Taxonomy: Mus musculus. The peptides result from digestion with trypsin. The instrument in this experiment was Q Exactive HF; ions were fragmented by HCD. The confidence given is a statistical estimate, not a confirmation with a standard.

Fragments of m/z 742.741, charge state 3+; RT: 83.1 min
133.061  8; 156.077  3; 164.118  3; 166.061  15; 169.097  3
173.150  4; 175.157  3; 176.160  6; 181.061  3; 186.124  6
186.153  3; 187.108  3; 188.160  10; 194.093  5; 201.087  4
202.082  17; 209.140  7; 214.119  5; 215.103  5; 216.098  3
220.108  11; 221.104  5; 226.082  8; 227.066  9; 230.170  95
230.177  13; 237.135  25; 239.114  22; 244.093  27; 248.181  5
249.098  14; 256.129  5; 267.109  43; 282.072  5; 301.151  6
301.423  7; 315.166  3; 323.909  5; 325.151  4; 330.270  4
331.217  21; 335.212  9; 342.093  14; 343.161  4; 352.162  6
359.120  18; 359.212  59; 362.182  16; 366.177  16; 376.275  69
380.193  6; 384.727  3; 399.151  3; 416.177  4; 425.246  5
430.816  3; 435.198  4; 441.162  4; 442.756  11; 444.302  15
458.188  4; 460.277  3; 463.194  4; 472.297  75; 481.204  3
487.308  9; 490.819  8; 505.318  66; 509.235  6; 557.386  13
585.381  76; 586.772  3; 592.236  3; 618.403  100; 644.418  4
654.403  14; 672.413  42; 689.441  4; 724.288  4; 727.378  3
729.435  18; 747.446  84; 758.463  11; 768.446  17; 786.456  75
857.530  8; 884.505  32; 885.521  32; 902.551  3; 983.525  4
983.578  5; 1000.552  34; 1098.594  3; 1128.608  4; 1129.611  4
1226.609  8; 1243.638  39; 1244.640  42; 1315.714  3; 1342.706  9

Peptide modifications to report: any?
Yes. Modification(s): a TMT 6/10/11-plex tag on the N-terminus and a TMT 6/10/11-plex tag on K15.

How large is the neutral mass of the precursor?
The m/z less the proton mass (1.00728), all multiplied by 3, is 2225.201 Da.

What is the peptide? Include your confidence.
1. (+229.16)-ELLSNVDQDVHELEK(+229.16)	0.99

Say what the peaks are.
618.403,y3
230.170,cleaved tag
747.446,y4
585.381,b3
472.297,b2
786.456,b5
376.275,y1
505.318,y2
359.212,b1
267.109,internal-HE
672.413,b4
1244.640,b9 iso1
1243.638,b9
1000.552,b7
884.505,y5
885.521,b6
244.093,internal-DQ
237.135,internal-VH
239.114,internal-HE-CO
331.217,a1
729.435,y4-H2O
359.120,internal-DQD
202.082,internal-SN
768.446,b5-H2O
362.182,internal-HEL-H2O
366.177,internal-VHE
444.302,a2
249.098,internal-HE-H2O
654.403,b4-H2O
557.386,a3
758.463,a5
442.756,y5²⁺
487.308,y2-H2O
1342.706,b10
857.530,a6
1226.609,b9-NH3
209.140,internal-VH-CO
352.162,internal-DVH
301.151,internal-SNV
380.193,internal-HEL
509.235,internal-HELE
186.124,internal-NV-CO
983.578,y6
215.103,internal-VD
214.119,internal-NV
1129.611,b8 iso1
644.418,a4
416.177,internal-SNVD
343.161,internal-VDQ
1128.608,b8
458.188,internal-VDQD
983.525,b7-NH3
315.166,internal-LSN
481.204,internal-DVHE
187.108,internal-VD-CO
1098.594,y7
216.098,internal-DQ-CO

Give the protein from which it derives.
Rho guanine nucleotide exchange factor 2 (Arhgef2, Q60875), residues 425 to 439.

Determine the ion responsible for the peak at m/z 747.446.
That's y4 at m/z 747.446, in other words the last 4 residues (ELEK), charge 1+.